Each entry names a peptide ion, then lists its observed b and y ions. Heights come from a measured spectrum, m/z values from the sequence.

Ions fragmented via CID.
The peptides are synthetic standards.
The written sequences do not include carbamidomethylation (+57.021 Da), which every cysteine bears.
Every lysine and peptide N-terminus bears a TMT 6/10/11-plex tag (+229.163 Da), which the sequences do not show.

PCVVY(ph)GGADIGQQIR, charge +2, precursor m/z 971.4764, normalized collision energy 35
288.203 2 y_2
416.262 2 y_3
479.259 1 y_9++
487.254 13 b_2
507.770 4 y_10++
544.320 7 y_4
586.322 23 b_3
601.342 12 y_5
629.285 6 y_11++
678.819 3 y_12++
685.390 21 b_4
714.426 100 y_6
728.353 4 y_13++
808.369 3 y_14++
829.453 12 y_7
900.490 17 y_8
928.420 26 b_5
957.511 10 y_9
985.442 4 b_6
1014.533 17 y_10
1042.463 6 b_7
1113.500 11 b_8
1228.527 79 b_9
1257.562 12 y_11
1341.611 13 b_10
1356.631 15 y_12
1398.633 6 b_11
1455.699 6 y_13
1526.691 4 b_12
1615.730 3 y_14
1654.750 3 b_13
1767.834 9 b_14

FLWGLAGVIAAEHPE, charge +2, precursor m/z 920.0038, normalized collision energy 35
377.239 19 b_1
382.172 7 y_3
490.323 10 b_2
497.254 2 y_10++
511.215 2 y_4
582.252 4 y_5
653.289 9 y_6
675.346 7 y_13++
676.402 12 b_3
731.888 15 y_14++
733.423 16 b_4
766.373 6 y_7
797.951 100 b_13++
846.508 57 b_5
865.441 7 y_8
974.566 22 b_7
993.500 4 y_10
1073.635 34 b_8
1106.584 3 y_11
1163.605 8 y_12
1186.719 18 b_9
1257.756 10 b_10
1328.793 17 b_11
1349.685 9 y_13
1457.835 48 b_12
1462.769 10 y_14
1594.894 8 b_13
1691.947 1 b_14

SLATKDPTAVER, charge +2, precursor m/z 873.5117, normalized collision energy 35
317.202 1 b_1
430.286 2 b_2
474.267 2 y_4
501.323 2 b_3
537.832 4 b_6++
602.371 1 b_4
623.354 1 y_9++
636.882 1 b_8++
658.872 1 y_10++
672.367 100 y_6
715.414 2 y_11++
721.935 2 b_10++
786.456 4 b_11++
787.394 2 y_7
959.629 3 b_5
1074.656 95 b_6
1245.700 2 y_9
1316.737 2 y_10
1571.905 4 b_11

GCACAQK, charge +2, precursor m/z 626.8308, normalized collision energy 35
287.192 19 b_1
376.276 98 y_1
403.723 6 y_5++
447.222 44 b_2
504.334 52 y_2
518.259 67 b_3
575.371 84 y_3
678.290 66 b_4
735.402 83 y_4
749.327 47 b_5
806.439 66 y_5
877.386 100 b_6
966.470 21 y_6

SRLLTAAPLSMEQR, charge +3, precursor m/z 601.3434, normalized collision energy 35
175.119 2 y_1
237.155 4 b_2++
293.697 1 b_3++
303.178 31 y_2
317.202 1 b_1
350.239 2 b_4++
382.192 1 y_6++
400.763 8 b_5++
430.718 10 y_7++
432.220 2 y_3
436.282 14 b_6++
466.237 2 y_8++
471.800 44 b_7++
473.303 9 b_2
501.755 3 y_9++
520.327 16 b_8++
563.261 27 y_4
576.869 25 b_9++
586.387 29 b_3
620.385 21 b_10++
650.293 28 y_5
665.363 2 y_12++
685.905 19 b_11++
699.471 3 b_4
743.414 5 y_13++
750.426 100 b_12++
763.377 11 y_6
800.519 5 b_5
814.456 13 b_13++
860.429 45 y_7
871.556 5 b_6
931.467 6 y_8
942.593 18 b_7
1002.504 4 y_9
1103.551 2 y_10
1152.730 1 b_9
1239.762 2 b_10

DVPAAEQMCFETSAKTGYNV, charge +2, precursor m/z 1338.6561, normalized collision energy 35
444.266 21 b_2
541.318 4 b_3
612.355 14 b_4
683.393 12 b_5
812.435 26 b_6
868.913 3 y_13++
910.520 20 y_6
932.942 2 y_14++
940.494 26 b_7
981.557 17 y_7
1032.982 2 y_16++
1062.529 46 b_15++
1068.589 29 y_8
1071.534 20 b_8
1113.053 19 b_16++
1117.027 10 y_18++
1141.563 24 b_17++
1166.561 3 y_19++
1169.636 31 y_9
1223.095 32 b_18++
1231.565 21 b_9
1280.117 100 b_19++
1298.679 40 y_10
1378.633 15 b_10
1445.747 18 y_11
1507.676 31 b_11
1605.778 28 y_12
1608.724 8 b_12
1695.756 4 b_13
1736.818 17 y_13
1766.793 11 b_14
1864.877 19 y_14
1993.920 11 y_15

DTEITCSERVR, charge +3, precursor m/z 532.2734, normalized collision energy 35
175.119 17 y_1
215.648 18 y_3++
274.187 8 y_2
280.169 2 y_4++
323.685 4 y_5++
345.197 18 b_1
403.701 10 y_6++
430.288 7 y_3
446.245 9 b_2
454.224 12 y_7++
510.766 100 y_8++
559.331 4 y_4
575.287 89 b_3
625.812 55 y_10++
646.363 8 y_5
661.316 70 b_9++
688.371 38 b_4
710.851 37 b_10++
789.419 37 b_5
806.394 5 y_6
907.441 2 y_7
949.450 3 b_6
1036.482 1 b_7
1165.524 10 b_8